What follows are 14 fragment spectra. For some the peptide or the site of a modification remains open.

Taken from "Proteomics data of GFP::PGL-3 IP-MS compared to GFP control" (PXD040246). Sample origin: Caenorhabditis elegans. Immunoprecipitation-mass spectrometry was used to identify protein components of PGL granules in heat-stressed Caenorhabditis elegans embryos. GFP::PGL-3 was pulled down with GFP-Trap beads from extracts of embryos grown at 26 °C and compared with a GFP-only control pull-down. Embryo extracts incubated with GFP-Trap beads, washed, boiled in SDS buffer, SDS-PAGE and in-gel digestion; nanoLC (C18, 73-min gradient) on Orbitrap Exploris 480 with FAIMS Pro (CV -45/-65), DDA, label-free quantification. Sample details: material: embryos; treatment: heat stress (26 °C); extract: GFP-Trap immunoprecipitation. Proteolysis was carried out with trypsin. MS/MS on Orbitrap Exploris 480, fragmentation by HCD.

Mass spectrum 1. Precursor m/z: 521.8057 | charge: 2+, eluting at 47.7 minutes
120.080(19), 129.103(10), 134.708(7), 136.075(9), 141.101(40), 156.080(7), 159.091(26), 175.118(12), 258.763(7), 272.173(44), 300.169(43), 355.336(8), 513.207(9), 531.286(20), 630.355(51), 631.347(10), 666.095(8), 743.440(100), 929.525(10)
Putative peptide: IWLVINER, very likely
Elemental formula: C49H79N13O12; Calculated monoisotopic mass: 1041.5971 Da; Share of listed intensity explained: 69%; Species: Caenorhabditis elegans; Residues the ladder does not order: I5-E7
Interpreted peaks: 159.091 is immonium W; 175.118 is y1; 272.173 is a2; 300.169 is b2; 531.286 is y4; 630.355 is y5; 743.440 is y6; 929.525 is y7

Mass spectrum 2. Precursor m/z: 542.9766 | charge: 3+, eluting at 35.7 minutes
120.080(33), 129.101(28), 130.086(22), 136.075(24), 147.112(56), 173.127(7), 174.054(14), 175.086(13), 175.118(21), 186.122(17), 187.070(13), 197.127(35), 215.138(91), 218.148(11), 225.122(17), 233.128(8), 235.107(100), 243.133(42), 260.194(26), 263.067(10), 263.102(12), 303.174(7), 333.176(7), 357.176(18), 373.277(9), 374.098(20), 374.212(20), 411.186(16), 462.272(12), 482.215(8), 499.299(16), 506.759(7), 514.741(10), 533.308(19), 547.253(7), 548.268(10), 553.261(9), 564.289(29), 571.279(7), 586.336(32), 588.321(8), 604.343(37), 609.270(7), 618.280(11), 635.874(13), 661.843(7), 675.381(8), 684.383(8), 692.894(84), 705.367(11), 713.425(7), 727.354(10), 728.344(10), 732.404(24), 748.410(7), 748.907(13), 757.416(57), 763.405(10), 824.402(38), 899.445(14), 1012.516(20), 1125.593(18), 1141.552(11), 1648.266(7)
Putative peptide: LENVANRTENILLK, near certain
Elemental formula: C70H123N21O23; Calculated monoisotopic mass: 1625.9101 Da; Share of listed intensity explained: 42%; Species: Caenorhabditis elegans; Residues the ladder does not order: A5-N10
Interpreted peaks: 129.101 is y1-H2O; 130.086 is y1-NH3; 147.112 is y1; 215.138 is a2; 225.122 is b2-H2O; 243.133 is b2; 260.194 is y2; 357.176 is b3; 373.277 is y3; 571.279 is b10++; 586.336 is y10++; 635.874 is y11++; 684.383 is y12-NH3++; 692.894 is y12++; 748.410 is y13-H2O++; 748.907 is y13-NH3++; 757.416 is y13++; 1141.552 is b10

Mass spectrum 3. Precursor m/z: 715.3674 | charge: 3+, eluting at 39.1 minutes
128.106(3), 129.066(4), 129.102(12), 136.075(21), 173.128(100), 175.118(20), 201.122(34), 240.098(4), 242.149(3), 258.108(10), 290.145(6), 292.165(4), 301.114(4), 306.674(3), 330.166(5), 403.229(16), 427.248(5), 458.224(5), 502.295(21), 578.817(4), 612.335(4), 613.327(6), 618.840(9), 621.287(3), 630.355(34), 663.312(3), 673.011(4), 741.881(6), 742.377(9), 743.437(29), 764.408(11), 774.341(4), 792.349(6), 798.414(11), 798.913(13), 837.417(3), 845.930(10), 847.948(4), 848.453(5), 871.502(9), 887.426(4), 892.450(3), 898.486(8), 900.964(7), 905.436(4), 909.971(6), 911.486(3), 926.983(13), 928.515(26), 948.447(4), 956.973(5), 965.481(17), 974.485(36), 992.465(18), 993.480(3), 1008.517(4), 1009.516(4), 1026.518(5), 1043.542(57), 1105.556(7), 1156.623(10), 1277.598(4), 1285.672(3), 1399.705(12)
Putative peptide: no peptide assigned

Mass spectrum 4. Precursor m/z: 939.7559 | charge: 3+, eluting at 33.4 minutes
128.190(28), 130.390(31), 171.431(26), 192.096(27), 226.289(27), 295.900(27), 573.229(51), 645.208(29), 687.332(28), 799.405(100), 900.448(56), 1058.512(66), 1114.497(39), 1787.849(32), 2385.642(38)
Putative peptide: WDAEAPSTDASSDNLGAASATPSQGSAPR, toss-up
Interpreted peaks: 573.229 is b5; 799.405 is y8; 900.448 is y9; 1058.512 is y11; 1114.497 is y24-NH3++

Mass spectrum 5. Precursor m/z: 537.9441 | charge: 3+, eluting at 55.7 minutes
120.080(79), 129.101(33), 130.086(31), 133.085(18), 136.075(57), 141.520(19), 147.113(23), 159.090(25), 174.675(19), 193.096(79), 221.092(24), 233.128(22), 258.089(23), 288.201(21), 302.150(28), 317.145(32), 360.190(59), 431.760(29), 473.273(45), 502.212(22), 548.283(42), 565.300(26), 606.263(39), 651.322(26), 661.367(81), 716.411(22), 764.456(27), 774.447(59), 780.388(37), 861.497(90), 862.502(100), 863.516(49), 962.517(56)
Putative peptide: no confident match

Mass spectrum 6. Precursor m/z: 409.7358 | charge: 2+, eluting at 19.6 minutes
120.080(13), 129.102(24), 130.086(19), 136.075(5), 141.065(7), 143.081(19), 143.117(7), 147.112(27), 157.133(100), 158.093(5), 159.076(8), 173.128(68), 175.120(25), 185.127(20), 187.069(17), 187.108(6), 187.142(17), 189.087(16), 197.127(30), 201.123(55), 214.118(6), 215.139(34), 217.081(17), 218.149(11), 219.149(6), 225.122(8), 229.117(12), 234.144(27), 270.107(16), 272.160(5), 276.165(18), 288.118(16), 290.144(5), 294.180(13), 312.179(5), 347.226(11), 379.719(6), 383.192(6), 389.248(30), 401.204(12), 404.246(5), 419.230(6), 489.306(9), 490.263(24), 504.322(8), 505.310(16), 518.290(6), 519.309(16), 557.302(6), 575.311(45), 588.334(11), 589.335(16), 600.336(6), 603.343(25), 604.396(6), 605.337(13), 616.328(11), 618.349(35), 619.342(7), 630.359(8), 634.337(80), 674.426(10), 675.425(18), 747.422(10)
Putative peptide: ALDTALSK, very likely
Elemental formula: C35H63N9O13; Calculated monoisotopic mass: 817.4545 Da; Share of listed intensity explained: 40%; Species: Caenorhabditis elegans; Residues the ladder does not order: none
Interpreted peaks: 129.102 is y1-H2O; 130.086 is y1-NH3; 147.112 is y1; 157.133 is a2; 185.127 is b2; 201.123 is y4-NH3++; 234.144 is y2; 270.107 is int. DTA-H2O; 272.160 is a3; 288.118 is int. DTA; 347.226 is y3; 383.192 is b4-H2O; 401.204 is b4; 519.309 is y5; 616.328 is y6-H2O; 634.337 is y6; 747.422 is y7

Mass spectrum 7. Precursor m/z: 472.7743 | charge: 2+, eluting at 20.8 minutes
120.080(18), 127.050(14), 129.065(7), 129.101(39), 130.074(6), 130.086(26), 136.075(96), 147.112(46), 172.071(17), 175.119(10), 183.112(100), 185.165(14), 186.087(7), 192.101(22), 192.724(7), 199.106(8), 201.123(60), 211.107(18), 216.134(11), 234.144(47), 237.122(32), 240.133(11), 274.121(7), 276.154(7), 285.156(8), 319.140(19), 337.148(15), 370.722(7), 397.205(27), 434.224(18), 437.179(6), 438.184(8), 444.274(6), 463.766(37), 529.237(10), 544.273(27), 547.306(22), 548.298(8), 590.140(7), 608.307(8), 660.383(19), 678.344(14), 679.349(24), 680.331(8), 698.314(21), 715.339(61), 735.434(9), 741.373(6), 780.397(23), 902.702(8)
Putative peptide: QGVIIESAK, very likely
Elemental formula: C41H73N11O14; Calculated monoisotopic mass: 943.5338 Da; Share of listed intensity explained: 27%; Species: Caenorhabditis elegans; Residues the ladder does not order: Q1-G2, E6-A8
Interpreted peaks: 129.101 is y1-H2O; 130.086 is y1-NH3; 147.112 is y1; 186.087 is b2; 201.123 is y2-NH3; 285.156 is b3; 434.224 is y4; 463.766 is prec-H2O++; 547.306 is y5; 660.383 is y6

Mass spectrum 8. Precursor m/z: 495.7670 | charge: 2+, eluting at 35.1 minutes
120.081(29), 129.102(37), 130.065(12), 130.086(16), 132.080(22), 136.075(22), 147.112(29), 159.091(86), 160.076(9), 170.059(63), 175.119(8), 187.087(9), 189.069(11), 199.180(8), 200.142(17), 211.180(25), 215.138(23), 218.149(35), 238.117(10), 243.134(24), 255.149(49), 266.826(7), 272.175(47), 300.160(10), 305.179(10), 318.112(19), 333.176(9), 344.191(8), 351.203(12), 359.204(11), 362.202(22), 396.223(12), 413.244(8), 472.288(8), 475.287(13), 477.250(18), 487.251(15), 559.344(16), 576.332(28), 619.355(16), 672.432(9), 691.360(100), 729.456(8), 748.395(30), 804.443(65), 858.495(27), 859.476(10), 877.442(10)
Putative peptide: LEEFLPSR, very likely
Elemental formula: C45H71N11O14; Calculated monoisotopic mass: 989.5182 Da; Share of listed intensity explained: 16%; Species: Caenorhabditis elegans; Residues the ladder does not order: P6-S7
Interpreted peaks: 120.081 is immonium F; 175.119 is y1; 215.138 is a2; 243.134 is b2; 359.204 is y3; 472.288 is y4; 487.251 is prec-NH3++; 619.355 is y5; 748.395 is y6; 877.442 is y7

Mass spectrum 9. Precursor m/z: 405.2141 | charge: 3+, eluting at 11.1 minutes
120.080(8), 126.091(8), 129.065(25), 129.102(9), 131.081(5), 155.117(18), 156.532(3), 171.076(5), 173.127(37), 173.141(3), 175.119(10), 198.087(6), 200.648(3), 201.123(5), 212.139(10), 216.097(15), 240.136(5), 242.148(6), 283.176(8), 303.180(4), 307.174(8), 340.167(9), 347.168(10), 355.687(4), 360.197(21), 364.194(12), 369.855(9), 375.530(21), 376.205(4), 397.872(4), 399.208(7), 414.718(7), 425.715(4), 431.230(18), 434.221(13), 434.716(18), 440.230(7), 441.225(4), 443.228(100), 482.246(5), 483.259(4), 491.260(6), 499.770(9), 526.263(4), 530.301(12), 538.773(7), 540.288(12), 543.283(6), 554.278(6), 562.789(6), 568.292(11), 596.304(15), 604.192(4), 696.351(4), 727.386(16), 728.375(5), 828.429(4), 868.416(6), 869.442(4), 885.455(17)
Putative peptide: no confident match

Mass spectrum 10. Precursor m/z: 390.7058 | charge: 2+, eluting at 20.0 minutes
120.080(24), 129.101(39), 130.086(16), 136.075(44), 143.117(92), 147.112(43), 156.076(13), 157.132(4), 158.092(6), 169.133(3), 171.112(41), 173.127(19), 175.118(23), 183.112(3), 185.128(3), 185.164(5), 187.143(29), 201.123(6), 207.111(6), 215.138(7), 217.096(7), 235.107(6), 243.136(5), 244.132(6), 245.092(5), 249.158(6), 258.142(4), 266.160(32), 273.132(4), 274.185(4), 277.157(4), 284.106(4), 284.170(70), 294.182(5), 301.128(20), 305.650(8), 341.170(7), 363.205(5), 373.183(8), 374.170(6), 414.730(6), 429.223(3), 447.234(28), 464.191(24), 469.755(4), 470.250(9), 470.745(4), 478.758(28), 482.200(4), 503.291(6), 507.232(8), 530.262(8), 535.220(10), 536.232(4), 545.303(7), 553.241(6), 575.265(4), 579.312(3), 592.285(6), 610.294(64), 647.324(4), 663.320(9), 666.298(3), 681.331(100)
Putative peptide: no reliable match

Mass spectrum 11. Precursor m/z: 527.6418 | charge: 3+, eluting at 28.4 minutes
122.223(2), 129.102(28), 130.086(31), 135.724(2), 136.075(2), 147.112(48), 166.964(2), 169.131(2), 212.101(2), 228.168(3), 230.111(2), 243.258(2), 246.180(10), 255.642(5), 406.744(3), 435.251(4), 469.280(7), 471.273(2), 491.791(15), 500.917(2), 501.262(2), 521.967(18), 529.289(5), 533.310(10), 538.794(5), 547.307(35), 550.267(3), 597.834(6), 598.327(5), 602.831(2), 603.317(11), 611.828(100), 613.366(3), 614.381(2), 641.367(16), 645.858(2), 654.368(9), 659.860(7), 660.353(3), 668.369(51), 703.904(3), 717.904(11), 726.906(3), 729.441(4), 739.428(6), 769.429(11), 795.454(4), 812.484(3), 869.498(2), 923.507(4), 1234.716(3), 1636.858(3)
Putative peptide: none found

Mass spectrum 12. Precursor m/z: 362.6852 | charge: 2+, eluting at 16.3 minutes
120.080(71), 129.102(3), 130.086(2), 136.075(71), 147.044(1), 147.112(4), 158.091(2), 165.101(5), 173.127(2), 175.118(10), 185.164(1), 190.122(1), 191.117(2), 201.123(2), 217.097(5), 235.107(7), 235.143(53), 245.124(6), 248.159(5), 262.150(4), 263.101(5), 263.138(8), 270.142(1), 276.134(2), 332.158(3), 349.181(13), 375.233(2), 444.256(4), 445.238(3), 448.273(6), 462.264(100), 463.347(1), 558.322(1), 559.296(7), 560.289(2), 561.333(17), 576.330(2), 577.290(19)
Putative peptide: no reliable match

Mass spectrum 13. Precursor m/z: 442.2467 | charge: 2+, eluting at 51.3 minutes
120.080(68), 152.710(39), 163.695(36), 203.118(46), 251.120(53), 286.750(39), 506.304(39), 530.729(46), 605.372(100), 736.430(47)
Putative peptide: FMVAFLR, very likely
Elemental formula: C43H66N10O8S; Calculated monoisotopic mass: 882.4786 Da; Share of listed intensity explained: 60%; Species: Caenorhabditis elegans; Residues the ladder does not order: A4-R7
Interpreted peaks: 120.080 is immonium F; 251.120 is a2; 506.304 is y4; 605.372 is y5; 736.430 is y6

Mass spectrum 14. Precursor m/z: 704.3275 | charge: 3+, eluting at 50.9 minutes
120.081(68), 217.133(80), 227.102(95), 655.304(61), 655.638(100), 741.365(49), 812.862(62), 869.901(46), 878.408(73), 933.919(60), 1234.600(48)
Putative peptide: FPEITQMAWEHGITC[+57.0215]YK, very likely
Elemental formula: C96H139N23O27S2; Calculated monoisotopic mass: 2109.9652 Da; Share of listed intensity explained: 87%; Species: Caenorhabditis elegans; Residues the ladder does not order: E3-I4, T5-E10, G12-K17
Interpreted peaks: 120.081 is immonium F; 217.133 is a2; 227.102 is int. PE; 655.304 is y16+++; 655.638 is y16+++ M+1; 741.365 is y6; 812.862 is y13++; 878.408 is y7; 933.919 is y15++